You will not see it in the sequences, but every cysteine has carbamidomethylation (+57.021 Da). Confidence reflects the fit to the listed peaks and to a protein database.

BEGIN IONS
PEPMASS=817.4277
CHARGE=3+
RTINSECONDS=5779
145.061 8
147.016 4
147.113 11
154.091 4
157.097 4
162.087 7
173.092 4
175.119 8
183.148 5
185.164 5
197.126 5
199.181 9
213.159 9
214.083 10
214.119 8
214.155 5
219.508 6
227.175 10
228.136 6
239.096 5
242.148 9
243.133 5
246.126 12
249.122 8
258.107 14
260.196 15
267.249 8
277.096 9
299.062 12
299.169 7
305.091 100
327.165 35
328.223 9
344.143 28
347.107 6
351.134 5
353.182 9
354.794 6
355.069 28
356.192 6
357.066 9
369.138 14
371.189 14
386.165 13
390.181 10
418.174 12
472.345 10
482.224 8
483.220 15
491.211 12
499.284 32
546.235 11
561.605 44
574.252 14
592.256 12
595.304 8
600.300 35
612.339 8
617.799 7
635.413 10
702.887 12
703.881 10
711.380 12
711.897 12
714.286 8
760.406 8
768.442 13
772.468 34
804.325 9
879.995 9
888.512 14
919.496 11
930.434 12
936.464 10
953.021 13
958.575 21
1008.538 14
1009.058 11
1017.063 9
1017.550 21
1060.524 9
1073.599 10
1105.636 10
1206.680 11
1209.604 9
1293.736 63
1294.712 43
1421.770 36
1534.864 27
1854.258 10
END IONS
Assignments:
mz,ion
305.091,b3
1293.736,y11
1421.770,y12
772.468,y6
1534.864,y13
958.575,y8
260.196,y2
371.189,int. IQE
888.512,y15(2+)
1008.538,y17-17(2+)
953.021,y16(2+)
386.165,int. QEQ
702.887,y12-17(2+)
418.174,b4
711.380,y12(2+)
147.113,y1
1206.680,y10
546.235,b5
472.345,y4
390.181,a4
635.413,y5
1105.636,y9
1073.599,y18(2+)
277.096,a3
1017.063,y17(2+)
879.995,y15-17(2+)
353.182,int. IQE-18
145.061,b2
Proposed peptide: SGCIQEQLLQSTFSVHYLVLK, probability 99%
Mods: only the fixed ones
Molecular formula: C110H176N28O33S
Intensity explained: 42%
Organism: Homo sapiens

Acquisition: This one is from Homo sapiens. Conditions of this sample: strain: NB4; material: cells; medium: RPMI-1640; method: label-free nanoLC-MS/MS, Q Exactive, Top10 HCD. Peptides were produced with trypsin as the protease. The experiment used HCD for fragmentation.